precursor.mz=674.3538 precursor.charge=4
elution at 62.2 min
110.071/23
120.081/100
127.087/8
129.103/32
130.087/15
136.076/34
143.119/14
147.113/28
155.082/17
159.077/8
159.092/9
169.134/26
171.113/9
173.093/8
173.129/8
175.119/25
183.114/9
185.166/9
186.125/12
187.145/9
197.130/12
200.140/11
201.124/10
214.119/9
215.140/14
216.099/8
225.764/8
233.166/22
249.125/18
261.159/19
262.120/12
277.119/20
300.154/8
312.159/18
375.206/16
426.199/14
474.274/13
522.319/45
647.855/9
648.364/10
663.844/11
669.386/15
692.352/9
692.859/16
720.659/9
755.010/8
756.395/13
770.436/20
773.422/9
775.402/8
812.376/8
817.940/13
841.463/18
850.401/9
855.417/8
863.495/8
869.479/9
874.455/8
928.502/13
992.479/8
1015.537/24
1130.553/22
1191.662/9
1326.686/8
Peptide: IFNVLGEPVDNLGPVDSSATFPIHR - firm
Formula: C122H188N32O37 | Calculated monoisotopic mass: 2693.3813 Da | Error: +1.8 ppm | Share of listed intensity explained: 63% | Observed mass: 2693.386 Da
Identified fragments: {"imm F": 120.081, "y4": 522.319, "int. PV-CO": 169.134, "y1": 175.119, "y9": 1015.537, "imm H": 110.071, "y10": 1130.553, "a2": 233.166, "y6": 770.436, "b2": 261.159, "int. TF": 249.125, "y7": 841.463, "int. PVD": 312.159, "int. GP": 155.082, "b3": 375.206, "y5": 669.386, "int. LG-CO": 143.119, "int. PVDN": 426.199, "y8": 928.502, "b4": 474.274, "b7-NH3": 756.395, "int. PV": 197.130, "int. NV-CO": 186.125, "int. FN": 262.120, "y12++": 663.844, "b7": 773.422, "int. LG": 171.113, "int. NV": 214.119, "y13++": 692.352, "int. GP-CO": 127.087, "int. AT": 173.093, "int. LGE": 300.154, "y12": 1326.686, "int. SA": 159.077}

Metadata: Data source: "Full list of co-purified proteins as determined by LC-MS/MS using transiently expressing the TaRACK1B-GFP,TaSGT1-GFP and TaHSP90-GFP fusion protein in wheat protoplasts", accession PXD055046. Organism of origin: Triticum aestivum. GFP-tagged wheat proteins TaRACK1B, TaSGT1 and TaHSP90 were transiently expressed in wheat protoplasts and immunoprecipitated to identify their co-purifying interacting proteins by LC-MS/MS. Each run holds the pull-down of one bait protein. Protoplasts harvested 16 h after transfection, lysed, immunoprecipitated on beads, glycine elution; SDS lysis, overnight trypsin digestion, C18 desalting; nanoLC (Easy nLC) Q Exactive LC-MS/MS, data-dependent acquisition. The sample: material: protoplasts; genotype: transient expression of TaSGT1-GFP; treatment: bait TaSGT1-GFP; time: 16 h after transfection; extract: immunoprecipitation eluate. Digestion of the proteins employed trypsin. Acquired with HCD fragmentation.